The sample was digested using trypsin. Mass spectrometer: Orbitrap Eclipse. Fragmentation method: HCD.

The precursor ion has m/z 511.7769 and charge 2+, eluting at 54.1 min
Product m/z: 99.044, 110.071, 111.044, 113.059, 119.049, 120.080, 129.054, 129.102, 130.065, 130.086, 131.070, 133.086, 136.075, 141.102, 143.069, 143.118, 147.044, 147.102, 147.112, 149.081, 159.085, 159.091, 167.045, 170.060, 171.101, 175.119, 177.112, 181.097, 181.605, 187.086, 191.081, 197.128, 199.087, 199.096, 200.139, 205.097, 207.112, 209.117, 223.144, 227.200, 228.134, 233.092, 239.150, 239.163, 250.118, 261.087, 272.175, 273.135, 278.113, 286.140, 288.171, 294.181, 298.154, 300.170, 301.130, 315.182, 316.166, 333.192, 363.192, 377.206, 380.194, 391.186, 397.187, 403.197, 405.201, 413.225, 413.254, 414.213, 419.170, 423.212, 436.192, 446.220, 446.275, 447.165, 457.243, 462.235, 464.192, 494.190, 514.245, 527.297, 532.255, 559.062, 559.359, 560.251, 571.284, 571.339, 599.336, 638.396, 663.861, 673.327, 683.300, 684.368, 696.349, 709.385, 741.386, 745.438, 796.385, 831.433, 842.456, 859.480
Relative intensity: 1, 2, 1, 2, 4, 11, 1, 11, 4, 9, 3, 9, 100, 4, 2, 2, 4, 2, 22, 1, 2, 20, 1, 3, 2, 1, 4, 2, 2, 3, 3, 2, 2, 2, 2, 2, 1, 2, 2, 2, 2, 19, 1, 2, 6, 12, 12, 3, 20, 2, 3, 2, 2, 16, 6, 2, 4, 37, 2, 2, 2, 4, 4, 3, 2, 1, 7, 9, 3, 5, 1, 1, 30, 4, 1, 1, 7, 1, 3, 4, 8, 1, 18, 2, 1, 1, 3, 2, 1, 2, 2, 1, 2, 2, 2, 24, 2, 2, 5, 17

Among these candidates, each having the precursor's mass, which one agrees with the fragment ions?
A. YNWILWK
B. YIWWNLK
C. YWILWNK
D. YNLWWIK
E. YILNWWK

A: YNWILWK. Count the b and y ions that match: 8 for A, 2 for B, 2 for C, 5 for D and 3 for E.

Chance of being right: 99%
What each peak is: 129.102 (y1-H2O) | 130.086 (y1-NH3) | 136.075 (Y immonium) | 147.112 (y1) | 159.091 (W immonium) | 250.118 (a2) | 261.087 (b2-NH3) | 272.175 (int(WI-CO)) | 273.135 (int(NW-CO)) | 278.113 (b2) | 300.170 (int(WI)) | 301.130 (int(NW)) | 315.182 (y2-H2O) | 316.166 (y2-NH3) | 333.192 (y2) | 413.254 (int(WIL)) | 414.213 (int(NWI)) | 436.192 (a3) | 446.275 (y3) | 447.165 (b3-NH3) | 464.192 (b3) | 527.297 (int(NWIL)) | 559.359 (y4) | 560.251 (b4-NH3) | 599.336 (int(WILW)) | 673.327 (b5-NH3) | 745.438 (y5) | 842.456 (y6-NH3) | 859.480 (y6)